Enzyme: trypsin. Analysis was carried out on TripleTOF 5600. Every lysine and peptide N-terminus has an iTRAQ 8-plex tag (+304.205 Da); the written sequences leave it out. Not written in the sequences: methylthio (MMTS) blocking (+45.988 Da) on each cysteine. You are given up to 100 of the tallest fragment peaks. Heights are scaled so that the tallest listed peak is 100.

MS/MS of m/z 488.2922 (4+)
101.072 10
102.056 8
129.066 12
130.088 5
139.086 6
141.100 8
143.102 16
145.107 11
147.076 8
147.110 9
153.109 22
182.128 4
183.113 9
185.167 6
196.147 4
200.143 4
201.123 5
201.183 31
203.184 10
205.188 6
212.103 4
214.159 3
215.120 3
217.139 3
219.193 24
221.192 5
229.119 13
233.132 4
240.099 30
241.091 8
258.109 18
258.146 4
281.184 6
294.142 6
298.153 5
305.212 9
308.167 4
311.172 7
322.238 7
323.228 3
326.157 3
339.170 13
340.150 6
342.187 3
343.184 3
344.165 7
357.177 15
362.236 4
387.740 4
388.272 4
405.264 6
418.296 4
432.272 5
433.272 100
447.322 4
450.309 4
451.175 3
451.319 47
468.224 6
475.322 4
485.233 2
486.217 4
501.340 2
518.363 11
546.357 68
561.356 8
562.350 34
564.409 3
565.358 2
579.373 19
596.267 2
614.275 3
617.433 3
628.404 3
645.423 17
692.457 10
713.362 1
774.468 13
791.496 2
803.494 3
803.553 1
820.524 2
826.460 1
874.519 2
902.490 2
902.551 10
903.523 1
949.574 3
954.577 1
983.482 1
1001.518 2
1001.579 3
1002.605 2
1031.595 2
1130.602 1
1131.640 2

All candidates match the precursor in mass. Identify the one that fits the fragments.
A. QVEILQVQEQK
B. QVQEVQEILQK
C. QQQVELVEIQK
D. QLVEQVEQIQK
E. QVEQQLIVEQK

Option D. Matched b and y ions stand at 4 for A, 4 for B, 4 for C, 10 for D and 3 for E.

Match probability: 0.98
Matched peaks: 101.072: immonium Q | 102.056: immonium E | 305.212: tag ion | 339.170: int VEQ-H2O | 357.177: int VEQ | 433.272: b_1 | 451.319: y_1 | 485.233: int QVEQ | 486.217: int EQVE | 518.363: a_2 | 546.357: b_2 | 562.350: y_2-NH3 | 579.373: y_2 | 617.433: a_3 | 628.404: b_3-NH3 | 645.423: b_3 | 692.457: y_3 | 774.468: b_4 | 803.494: y_4-NH3 | 820.524: y_4 | 949.574: y_5 | 1001.579: b_6 | 1031.595: y_6-NH3